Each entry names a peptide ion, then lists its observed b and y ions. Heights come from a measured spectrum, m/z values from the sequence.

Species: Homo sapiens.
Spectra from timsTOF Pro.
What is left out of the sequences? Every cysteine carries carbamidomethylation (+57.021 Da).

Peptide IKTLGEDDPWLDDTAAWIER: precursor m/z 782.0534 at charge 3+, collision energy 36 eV
'302.166' '999' y4++
'417.246' '429' y3
'456.318' '621' b4
'485.248' '681' b9++
'578.288' '821' b10++
'595.296' '518' y10++
'603.325' '629' y4
'634.830' '570' b11++
'642.382' '481' b6
'674.362' '829' y5
'688.336' '355' y11++
'692.343' '807' b12++
'745.399' '592' y6
'749.857' '807' b13++
'800.380' '259' b14++
'835.899' '584' b15++
'846.447' '400' y7
'871.418' '481' b16++
'872.436' '555' b8
'961.474' '570' y8
'969.489' '451' b9
'1076.501' '770' y9
'1155.568' '444' b10
'1189.585' '407' y10
'1268.652' '385' b11
'1498.706' '377' b13

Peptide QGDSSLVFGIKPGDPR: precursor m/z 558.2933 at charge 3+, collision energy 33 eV
'272.172' '999' y2
'493.775' '517' y9++
'541.273' '215' y5
'588.262' '333' b6
'669.368' '92' y6
'839.473' '635' y8
'891.421' '223' b9
'986.542' '202' y9
'1085.610' '359' y10
'1198.694' '127' y11

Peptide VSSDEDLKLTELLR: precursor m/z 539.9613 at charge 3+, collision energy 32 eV
'401.287' '587' y3
'493.324' '999' y8++
'530.330' '762' y4
'615.359' '280' y10++
'631.377' '289' y5
'672.872' '614' y11++
'716.388' '683' y12++
'744.461' '561' y6
'759.904' '727' y13++
'872.556' '938' y7
'985.640' '561' y8
'1100.667' '219' y9

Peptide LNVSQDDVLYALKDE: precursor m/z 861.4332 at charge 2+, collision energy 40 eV
'228.134' '999' b2
'327.203' '788' b3
'391.182' '522' y3
'504.266' '367' y4
'575.304' '440' y5
'738.367' '660' y6
'871.416' '431' b8
'950.519' '834' y8
'1308.632' '513' y11

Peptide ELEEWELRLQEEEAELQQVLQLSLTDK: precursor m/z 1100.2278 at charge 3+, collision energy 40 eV
'363.187' '473' y3
'476.271' '521' y4
'563.304' '393' y5
'663.838' '622' b10++
'676.388' '701' y6
'693.404' '388' y12++
'757.925' '664' y13++
'793.443' '351' y14++
'804.446' '356' y7
'917.530' '324' y8
'957.442' '468' b15++
'1013.984' '999' b16++
'1016.599' '356' y9
'1078.013' '510' b17++
'1142.042' '181' b18++
'1144.657' '186' y10
'1185.629' '372' y20++
'1272.716' '186' y11
'1312.148' '462' b21++
'1368.690' '351' b22++
'1385.800' '112' y12
'1412.206' '611' b23++
'1468.748' '324' b24++
'1519.272' '595' b25++

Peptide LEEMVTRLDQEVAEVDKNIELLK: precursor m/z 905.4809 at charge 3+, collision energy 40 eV
'243.134' '999' b2
'260.197' '934' y2
'429.276' '171' y7++
'600.845' '861' y10++
'729.451' '625' y6
'857.545' '89' y7
'871.935' '658' b15++
'972.572' '715' y8
'1050.518' '950' b18++
'1171.581' '422' b20++
'1301.176' '73' y22++

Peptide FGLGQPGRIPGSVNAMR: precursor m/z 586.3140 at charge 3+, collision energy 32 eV
'491.239' '238' y4
'503.261' '180' b5
'579.314' '429' y11++
'627.840' '999' y12++
'677.340' '249' y6
'691.870' '335' y13++
'720.380' '462' y14++
'734.361' '303' y7
'776.922' '440' y15++
'805.433' '440' y16++
'831.414' '508' y8
'944.498' '238' y9

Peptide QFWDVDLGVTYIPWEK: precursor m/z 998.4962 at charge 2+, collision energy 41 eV
'462.235' '801' y3
'559.287' '724' y4
'577.241' '404' b4
'672.372' '450' y5
'676.309' '572' b5
'791.336' '275' b6
'835.435' '511' y6
'904.420' '183' b7
'936.483' '427' y7
'961.441' '999' b8
'1060.510' '381' b9
'1092.572' '366' y9
'1205.656' '435' y10
'1320.683' '534' y11